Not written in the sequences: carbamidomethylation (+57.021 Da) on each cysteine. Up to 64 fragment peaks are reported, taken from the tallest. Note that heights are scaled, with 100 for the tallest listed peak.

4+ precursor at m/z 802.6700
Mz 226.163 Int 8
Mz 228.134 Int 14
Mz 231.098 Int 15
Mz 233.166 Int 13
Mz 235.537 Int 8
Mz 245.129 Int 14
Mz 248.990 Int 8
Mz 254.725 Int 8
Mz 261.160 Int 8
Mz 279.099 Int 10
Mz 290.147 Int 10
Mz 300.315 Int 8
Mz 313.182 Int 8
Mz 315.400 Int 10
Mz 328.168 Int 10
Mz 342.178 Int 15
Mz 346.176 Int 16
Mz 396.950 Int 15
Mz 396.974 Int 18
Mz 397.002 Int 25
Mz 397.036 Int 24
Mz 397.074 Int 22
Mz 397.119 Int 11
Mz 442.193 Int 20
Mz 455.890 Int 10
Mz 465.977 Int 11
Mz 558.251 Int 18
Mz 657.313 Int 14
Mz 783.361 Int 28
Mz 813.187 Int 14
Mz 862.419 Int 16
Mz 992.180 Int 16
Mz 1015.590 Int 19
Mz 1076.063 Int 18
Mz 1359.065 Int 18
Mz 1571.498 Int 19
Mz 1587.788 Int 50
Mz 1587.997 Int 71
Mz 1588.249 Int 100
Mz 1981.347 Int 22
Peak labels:
- y9, 1015.590
- b2 +IN, 228.134
- b3 +N, 342.178
- b7, 783.361
- b8-H2O, 862.419
Interpretation: INNPTQDPLPFTVNLPM[Oxidation]HFSNLVGEIKR
P(correct): 0.60
Close rivals: something unlisted - 0.40

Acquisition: The sample comes from Schistosoma mansoni. The sample: material: esophageal fragment; time: adult, 45 days after mouse infection. Cleavage enzyme: trypsin.